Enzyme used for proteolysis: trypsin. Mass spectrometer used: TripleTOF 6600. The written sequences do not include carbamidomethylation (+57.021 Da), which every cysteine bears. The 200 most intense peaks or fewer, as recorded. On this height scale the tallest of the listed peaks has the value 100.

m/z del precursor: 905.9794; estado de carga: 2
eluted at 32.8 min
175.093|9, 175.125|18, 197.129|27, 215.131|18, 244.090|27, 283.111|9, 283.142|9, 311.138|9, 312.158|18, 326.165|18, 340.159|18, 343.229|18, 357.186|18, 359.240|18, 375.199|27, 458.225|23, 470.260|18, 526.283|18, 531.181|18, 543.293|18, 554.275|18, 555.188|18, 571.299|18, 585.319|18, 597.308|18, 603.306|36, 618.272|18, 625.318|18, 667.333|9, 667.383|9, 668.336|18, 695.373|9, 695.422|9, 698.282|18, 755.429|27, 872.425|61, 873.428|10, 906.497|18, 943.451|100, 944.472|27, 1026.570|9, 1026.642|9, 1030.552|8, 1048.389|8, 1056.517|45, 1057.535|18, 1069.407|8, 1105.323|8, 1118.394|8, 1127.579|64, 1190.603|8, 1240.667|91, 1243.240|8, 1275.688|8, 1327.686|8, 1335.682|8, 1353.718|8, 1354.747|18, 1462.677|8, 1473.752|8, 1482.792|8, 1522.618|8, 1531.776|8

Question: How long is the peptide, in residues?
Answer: A total of 17 residues.

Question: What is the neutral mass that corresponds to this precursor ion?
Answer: A neutral mass of 1809.944 Da follows from (m/z − 1.00728) × 2.

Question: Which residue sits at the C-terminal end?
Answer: R, that is, arginine.

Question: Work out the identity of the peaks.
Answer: 197.129 [b2-H2O]; 244.090 [internal DQ]; 312.158 [b3-H2O]; 359.240 [y3]; 458.225 [b4]; 470.260 [internal DQIL]; 554.275 [b5-NH3]; 571.299 [b5]; 603.306 [y5]; 755.429 [b7]; 872.425 [y8]; 873.428 [y8 isotope]; 943.451 [y9]; 1056.517 [y10]; 1127.579 [y11]; 1240.667 [y12]; 1353.718 [y13]

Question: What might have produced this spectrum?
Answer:
1. LTDQILAIAPGDEDALR, probability 99%

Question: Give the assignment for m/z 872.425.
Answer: That's y8 at m/z 872.425, in other words the last 8 residues (PGDEDALR), charge 1+.